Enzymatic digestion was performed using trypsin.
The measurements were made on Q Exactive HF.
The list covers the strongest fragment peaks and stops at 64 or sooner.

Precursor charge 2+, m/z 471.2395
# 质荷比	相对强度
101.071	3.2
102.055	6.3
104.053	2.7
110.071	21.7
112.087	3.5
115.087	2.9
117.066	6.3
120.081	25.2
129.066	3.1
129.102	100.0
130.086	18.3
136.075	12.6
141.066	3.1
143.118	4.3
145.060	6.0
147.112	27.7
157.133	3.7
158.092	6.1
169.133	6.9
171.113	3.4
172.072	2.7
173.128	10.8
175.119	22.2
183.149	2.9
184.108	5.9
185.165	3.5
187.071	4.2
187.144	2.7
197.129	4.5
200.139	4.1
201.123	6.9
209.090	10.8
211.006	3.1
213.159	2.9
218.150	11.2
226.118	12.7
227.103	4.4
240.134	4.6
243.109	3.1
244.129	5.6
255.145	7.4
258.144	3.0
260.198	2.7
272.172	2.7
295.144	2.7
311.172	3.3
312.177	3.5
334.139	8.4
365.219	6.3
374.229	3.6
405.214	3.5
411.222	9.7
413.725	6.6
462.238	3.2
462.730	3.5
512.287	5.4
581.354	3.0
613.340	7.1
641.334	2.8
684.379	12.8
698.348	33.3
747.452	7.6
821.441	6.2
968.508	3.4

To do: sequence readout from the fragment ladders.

The neutral mass calculated from the precursor m/z 471.2395 and charge 2+ is 940.464 Da.

The y ladder begins at 19.018 (water plus a proton) and is read from the C-terminus:
y1 147.112: +128.094 = K
y2 218.150: +71.038 = A
y3 365.219: +147.069 = F
y4 512.287: +147.068 = F
y5 641.334: +129.047 = E
y6 698.348: +57.014 = G
Beyond the last y ion, up to the whole peptide (MH+): 243.12 = perhaps D + K, or R + S (order unknown)

What the steps support is <gap 243.12>GEFFAK; they leave the rest open.

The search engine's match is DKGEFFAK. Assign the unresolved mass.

The gap of 243.12 is DK, calculated 243.122.
The peptide's calculated mass is 940.465 Da.

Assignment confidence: near certain
Assignments:
mz,ion
102.055,E immonium
120.081,F immonium
129.102,y(1)-H2O
130.086,y(1)-NH3
147.112,y(1)
200.139,y(2)-H2O
201.123,y(2)-NH3
218.150,y(2)
226.118,b(2)-H2O
227.103,b(2)-NH3
244.129,b(2)
334.139,GEF internal
365.219,y(3)
405.214,y(7)-NH3²⁺
413.725,y(7)²⁺
462.238,parent-H2O²⁺
462.730,parent-NH3²⁺
512.287,y(4)
641.334,y(5)
698.348,y(6)